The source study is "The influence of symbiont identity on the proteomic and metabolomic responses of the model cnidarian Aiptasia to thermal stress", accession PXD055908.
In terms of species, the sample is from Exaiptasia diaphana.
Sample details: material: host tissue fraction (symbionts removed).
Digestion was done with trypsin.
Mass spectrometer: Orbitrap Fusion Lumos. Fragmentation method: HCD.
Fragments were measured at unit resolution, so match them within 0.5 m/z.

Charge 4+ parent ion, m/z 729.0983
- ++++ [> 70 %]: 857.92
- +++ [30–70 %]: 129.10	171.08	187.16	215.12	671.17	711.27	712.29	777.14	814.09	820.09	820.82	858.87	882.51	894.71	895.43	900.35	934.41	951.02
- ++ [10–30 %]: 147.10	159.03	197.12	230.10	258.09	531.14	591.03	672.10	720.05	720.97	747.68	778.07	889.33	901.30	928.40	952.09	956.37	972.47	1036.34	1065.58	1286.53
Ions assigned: 147.10 [y1]; 889.33 [y8]; 1036.34 [y9]; 882.51 [y15(2+)]; 951.02 [y16(2+)]; 1065.58 [y18(2+)]; 777.14 [y20(3+)]; 820.09 [y21(3+)]; 1286.53 [y22(2+)]; 857.92 [y22(3+)]; 934.41 [y24(3+)]; 215.12 [b2]; 814.09 [b14(2+)]; 129.10 [y1-H2O]; 258.09 [y2-H2O]; 197.12 [b2-H2O]; 187.16 [a2]; 747.68 [y19-H2O(3+) or y19-NH3(3+)]
Interpretation: ITQLEAQTQHFAEEGH[+57.0215]FDADALQEK
Assignment confidence: outside chance
Lower-ranked matches: ITQLEAQTQHFAE[+57.0215]EGHFDADALQEK (outside chance); ITQLEAQTQHFAEE[+57.0215]GHFDADALQEK (outside chance); ITQLEAQTQH[+57.0215]FAEEGHFDADALQEK (outside chance)
Too few site-determining ions to place the modification firmly.